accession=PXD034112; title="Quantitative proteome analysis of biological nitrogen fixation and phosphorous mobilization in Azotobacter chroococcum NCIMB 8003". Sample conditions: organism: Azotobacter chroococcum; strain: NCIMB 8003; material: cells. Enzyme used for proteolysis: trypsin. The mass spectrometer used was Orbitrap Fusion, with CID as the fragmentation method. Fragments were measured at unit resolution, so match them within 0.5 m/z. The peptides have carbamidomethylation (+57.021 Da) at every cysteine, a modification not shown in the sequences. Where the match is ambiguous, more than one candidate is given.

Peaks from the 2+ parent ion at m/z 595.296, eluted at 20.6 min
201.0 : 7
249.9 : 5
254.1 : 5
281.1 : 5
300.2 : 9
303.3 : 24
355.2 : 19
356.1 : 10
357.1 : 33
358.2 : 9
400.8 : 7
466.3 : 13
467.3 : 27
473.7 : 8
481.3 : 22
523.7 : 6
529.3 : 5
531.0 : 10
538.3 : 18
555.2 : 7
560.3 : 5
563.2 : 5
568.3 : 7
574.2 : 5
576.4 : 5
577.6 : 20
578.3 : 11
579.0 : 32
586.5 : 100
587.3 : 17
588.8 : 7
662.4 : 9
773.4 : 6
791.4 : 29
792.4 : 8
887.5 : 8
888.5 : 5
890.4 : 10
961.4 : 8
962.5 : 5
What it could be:
* EVAVEEDDKR (99%)
Molecular formula: C48H80N14O21 | Bond coverage: 6 of 9 | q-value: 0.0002
Identified fragments: {"a2": 201.0, "b3": 300.2, "y2": 303.3, "y8^2": 481.3, "y9^2": 531.0, "precursor-H2O^2": 586.5, "y5": 662.4, "y6-H2O": 773.4, "y6": 791.4, "y6 isotope": 792.4, "b8": 887.5, "b8 isotope": 888.5, "y7": 890.4, "y8": 961.4, "y8 isotope": 962.5}